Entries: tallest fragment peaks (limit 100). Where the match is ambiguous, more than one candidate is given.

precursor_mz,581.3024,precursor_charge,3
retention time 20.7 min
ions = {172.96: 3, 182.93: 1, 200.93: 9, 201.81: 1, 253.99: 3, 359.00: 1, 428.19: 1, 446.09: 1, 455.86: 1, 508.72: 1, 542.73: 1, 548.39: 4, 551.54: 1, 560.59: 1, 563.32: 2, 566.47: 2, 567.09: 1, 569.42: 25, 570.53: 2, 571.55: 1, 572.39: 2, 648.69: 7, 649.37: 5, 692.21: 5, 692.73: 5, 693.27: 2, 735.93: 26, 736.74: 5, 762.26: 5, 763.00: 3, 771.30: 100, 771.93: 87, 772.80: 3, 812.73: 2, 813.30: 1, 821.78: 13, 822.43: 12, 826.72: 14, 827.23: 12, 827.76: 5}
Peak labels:
648.69,y13^2
692.73,y14^2
735.93,y15^2
771.30,y16^2
821.78,y17^2
548.39,y17^3
200.93,b2
Suggested sequence: VTASSPVAVLSGHSCAQK
How sure: highly likely
Mods: none; Chemical formula: C73H124N22O25S; Monoisotopic mass: 1740.8829 Da; Error: +1.4 ppm; From protein: IgGFc-binding protein (FCGBP, Q9Y6R7); Position in protein: 214-231

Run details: This sample is of Homo sapiens origin. The protein sample was treated with trypsin for digestion. Data were collected on LTQ Orbitrap Velos. Low-resolution MS/MS; allow 0.5 m/z on fragment masses.